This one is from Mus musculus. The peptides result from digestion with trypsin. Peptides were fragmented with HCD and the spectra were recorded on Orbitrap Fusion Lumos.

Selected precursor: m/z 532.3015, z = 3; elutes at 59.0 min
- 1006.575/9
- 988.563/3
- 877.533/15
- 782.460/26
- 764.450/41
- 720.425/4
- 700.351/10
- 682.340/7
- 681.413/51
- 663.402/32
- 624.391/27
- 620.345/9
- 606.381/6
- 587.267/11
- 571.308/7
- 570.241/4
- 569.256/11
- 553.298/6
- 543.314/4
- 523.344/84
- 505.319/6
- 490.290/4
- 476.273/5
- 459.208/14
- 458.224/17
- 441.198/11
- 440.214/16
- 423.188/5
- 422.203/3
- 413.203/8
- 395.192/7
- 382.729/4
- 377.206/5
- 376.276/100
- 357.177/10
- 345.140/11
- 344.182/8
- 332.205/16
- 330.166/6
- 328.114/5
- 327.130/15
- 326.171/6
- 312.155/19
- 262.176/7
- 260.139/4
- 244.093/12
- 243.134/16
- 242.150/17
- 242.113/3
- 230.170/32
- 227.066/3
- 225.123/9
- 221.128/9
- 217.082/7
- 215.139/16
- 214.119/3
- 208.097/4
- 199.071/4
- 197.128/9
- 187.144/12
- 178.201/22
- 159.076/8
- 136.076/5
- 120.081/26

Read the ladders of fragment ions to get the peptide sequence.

Precursor m/z = 532.3015, charge = 3+, neutral mass = 1593.883 Da.

y series, reading in from the C-terminus, initial value water plus a proton (19.018):
y1 376.276: +357.258 = K(+229.16)
y2 523.344: +147.068 = F
y3 624.391: +101.047 = T
y4 681.413: +57.022 = G
y5 782.460: +101.047 = T
Last y -> MH+ (whole peptide): 812.43 = residues not identified by this step

b ions in order from the N-terminus, measured from a proton (1.007):
b2 242.150: +241.143 = a gap (could be L/I + Q, in either order)
b3 357.177: +115.027 = D
b4 458.224: +101.047 = T
b5 571.308: +113.084 = L/I
b6 700.351: +129.043 = E

From b 700.351, y 782.460 and the neutral mass: 113.09 = L/I

The steps fix <241.143>DTLELTGTFK(tmt), where a mass stands for residues that they leave open. Read L as L or I.

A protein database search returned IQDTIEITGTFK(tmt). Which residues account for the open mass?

The gap of 241.143 is IQ, calculated 241.143.
Whole peptide: calculated 1593.882 Da, measured 1593.883.

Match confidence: 99%
Identified fragments:
y_1: 376.276
y_2: 523.344
y_4: 681.413
y_5-H2O: 764.450
y_4-H2O: 663.402
cleaved tag: 230.170
y_3: 624.391
y_5: 782.460
Imm-F: 120.081
int. DTI-H2O: 312.155
b_4: 458.224
b_2: 242.150
int. TI: 215.139
y_4-H2O++: 332.205
b_4-H2O: 440.214
int. IE: 243.134
y_6-H2O: 877.533
int. QDT-H2O: 327.130
int. DTIE: 459.208
int. TI-CO: 187.144
int. QD: 244.093
b_4-NH3: 441.198
int. QDT: 345.140
b_3: 357.177
b_6: 700.351
y_7-H2O: 1006.575
int. TI-H2O: 197.128
b_2-NH3: 225.123
int. TIE: 344.182
int. TG: 159.076
b_6-H2O: 682.340
y_2++: 262.176
b_5: 571.308
int. DT: 217.082
int. DTI: 330.166
b_5-H2O: 553.298
int. TIE-H2O: 326.171
y_3-H2O: 606.381
int. DT-H2O: 199.071
y_5-H2O++: 382.729
a_5: 543.314